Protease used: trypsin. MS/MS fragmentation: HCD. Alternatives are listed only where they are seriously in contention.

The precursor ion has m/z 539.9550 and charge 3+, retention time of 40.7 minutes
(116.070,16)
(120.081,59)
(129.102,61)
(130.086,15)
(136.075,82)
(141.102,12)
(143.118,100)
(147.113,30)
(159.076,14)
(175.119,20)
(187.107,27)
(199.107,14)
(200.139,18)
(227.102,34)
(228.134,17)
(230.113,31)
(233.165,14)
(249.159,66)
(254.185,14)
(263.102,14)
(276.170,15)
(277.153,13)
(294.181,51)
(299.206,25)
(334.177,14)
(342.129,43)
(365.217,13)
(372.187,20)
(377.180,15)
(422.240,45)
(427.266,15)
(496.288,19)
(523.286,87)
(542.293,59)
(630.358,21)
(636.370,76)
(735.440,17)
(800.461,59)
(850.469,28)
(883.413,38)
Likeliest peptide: [Carbamidomethyl]-LKGADPEDVITGAFK
Match probability: 70%
Also possible: something unlisted (30%)
Precursor neutral mass: 1616.843 Da
Ions assigned: 120.081: imm F, 129.102: y1-H2O, 130.086: y1-NH3, 141.102: b2-H2O++, 143.118: a1, 147.113: y1, 159.076: int TG, 199.107: int PE-CO, 227.102: int PE, 230.113: int TGA, 276.170: y2-H2O, 277.153: y2-NH3, 294.181: y2, 299.206: b2, 342.129: int DPE, 365.217: y3, 372.187: int KGAD, 377.180: int TGAF, 422.240: y4, 427.266: b4, 523.286: y5, 542.293: b5, 636.370: y6, 735.440: y7, 850.469: y8, 883.413: b8